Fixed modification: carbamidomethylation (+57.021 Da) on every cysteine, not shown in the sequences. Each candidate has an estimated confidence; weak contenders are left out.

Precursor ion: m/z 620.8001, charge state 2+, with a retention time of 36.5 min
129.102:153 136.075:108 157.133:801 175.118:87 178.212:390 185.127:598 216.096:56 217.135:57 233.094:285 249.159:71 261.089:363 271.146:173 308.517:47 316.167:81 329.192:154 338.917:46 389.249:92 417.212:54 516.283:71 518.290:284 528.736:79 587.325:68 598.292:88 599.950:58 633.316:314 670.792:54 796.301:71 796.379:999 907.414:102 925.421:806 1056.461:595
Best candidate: ALMEYDETLR
Probability: 99%
Modified residues: none; Chemical formula: C53H85N13O19S; Intensity explained: 78%; Measured neutral mass: 1239.586 Da
Fragment ions: 136.08 imm(Y), 157.13 a2, 175.12 y1, 185.13 b2, 233.09 ME-CO internal, 261.09 ME internal, 316.17 b3, 389.25 y3, 518.29 y4, 528.74 y8^2, 633.32 y5, 796.38 y6, 907.41 y7-H2O, 925.42 y7, 1056.46 y8

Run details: The peptides come from proteins digested with trypsin. Mass spectrometer Orbitrap Fusion Lumos, fragmentation HCD.